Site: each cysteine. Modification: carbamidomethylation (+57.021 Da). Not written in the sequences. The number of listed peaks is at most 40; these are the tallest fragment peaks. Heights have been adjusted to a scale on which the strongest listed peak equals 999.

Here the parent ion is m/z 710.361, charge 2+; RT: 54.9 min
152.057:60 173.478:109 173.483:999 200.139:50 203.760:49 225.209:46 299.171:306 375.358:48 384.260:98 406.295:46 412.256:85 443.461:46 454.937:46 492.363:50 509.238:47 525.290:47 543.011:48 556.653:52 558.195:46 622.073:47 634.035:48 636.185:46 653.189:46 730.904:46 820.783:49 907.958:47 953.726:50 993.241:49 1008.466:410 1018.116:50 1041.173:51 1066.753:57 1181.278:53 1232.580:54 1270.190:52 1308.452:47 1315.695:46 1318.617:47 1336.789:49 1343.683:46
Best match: none found
Measured neutral mass: 1418.707 Da

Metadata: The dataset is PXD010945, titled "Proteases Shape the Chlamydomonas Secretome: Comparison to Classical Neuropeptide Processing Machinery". The sample under study is from Chlamydomonas reinhardtii. Soluble mating secretome separated by SDS-PAGE, gel slices in-gel digested with trypsin; nanoUPLC C18 reversed-phase, 3-35% acetonitrile gradient, Orbitrap Fusion DDA; Mascot search. Recorded for this sample: material: soluble secretome of mating gametes; extract: SDS-PAGE gel slice, tryptic digest. Cleavage enzyme: trypsin. Which instrument and fragmentation? Orbitrap Fusion and HCD.